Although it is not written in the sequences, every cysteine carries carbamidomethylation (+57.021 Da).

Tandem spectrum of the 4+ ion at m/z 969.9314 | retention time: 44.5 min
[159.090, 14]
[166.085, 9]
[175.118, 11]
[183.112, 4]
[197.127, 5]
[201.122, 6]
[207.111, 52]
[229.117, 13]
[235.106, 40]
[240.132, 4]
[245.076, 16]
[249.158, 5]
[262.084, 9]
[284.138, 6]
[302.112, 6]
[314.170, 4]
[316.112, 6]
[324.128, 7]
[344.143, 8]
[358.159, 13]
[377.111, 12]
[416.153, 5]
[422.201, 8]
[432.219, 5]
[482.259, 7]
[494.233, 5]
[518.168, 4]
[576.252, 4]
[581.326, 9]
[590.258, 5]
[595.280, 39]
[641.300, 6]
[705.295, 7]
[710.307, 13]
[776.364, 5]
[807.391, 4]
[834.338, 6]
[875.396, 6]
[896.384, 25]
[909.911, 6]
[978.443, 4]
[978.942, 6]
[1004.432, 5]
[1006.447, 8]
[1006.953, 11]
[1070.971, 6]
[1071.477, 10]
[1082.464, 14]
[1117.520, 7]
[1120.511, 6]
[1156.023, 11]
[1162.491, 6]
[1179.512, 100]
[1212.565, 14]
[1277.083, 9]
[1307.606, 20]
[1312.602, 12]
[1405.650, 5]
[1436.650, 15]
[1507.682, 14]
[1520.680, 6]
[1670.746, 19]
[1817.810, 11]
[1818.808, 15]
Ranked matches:
1) AYIDEVM[Oxidation]NDWAELAVEGHFYAEKPWWDYQER, high
PTMs: oxidation on M7 | Elemental formula: C179H242N42O54S | Intensity explained: 82% | Cleavages seen: 21 of 30 | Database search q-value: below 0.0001 | Protein match: Kynureninase (kynU, A5FMM4) | Order taken from the database: A1-Y2, I3-D9, G17-H18, Q29-E30
Interpreted peaks: y(1) (175.12); y(3) (432.22); y(4) (595.28); y(5) (710.31); y(6) (896.38); y(7) (1082.46); y(8) (1179.51); y(8)^2 (590.26); y(9) (1307.61); y(10) (1436.65); y(11) (1507.68); y(12) (1670.75); y(13) (1817.81); y(15)^2 (1006.45); y(16)^2 (1070.97); y(17)^2 (1120.51); y(18)^2 (1156.02); y(19)^2 (1212.57); y(20)^2 (1277.08); y(21)^2 (1312.60); y(21)^3 (875.40); y(22)^2 (1405.65); b(2) (235.11); y(8)-NH3 (1162.49); a(2) (207.11); internal ID-CO (201.12); internal ID (229.12); internal DE (245.08); internal M[Oxidation]N (262.08); internal PW (284.14); internal DW (302.11); internal AEL (314.17); internal EGH (324.13); internal DEV (344.14); internal IDE (358.16); internal M[Oxidation]ND (377.11); internal NDW (416.15); W immonium (159.09); y(15)^2+i (1006.95); y(16)^2+i (1071.48); y(13)+i (1818.81)

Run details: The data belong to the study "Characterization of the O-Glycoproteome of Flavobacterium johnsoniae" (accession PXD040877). The material is from Flavobacterium johnsoniae UW101. Conditions of this sample: strain: UW101; material: soluble fraction; extract: SDS-PAGE gel bands, trypsin digest. The digestion used trypsin. Instrument | Orbitrap Fusion Lumos.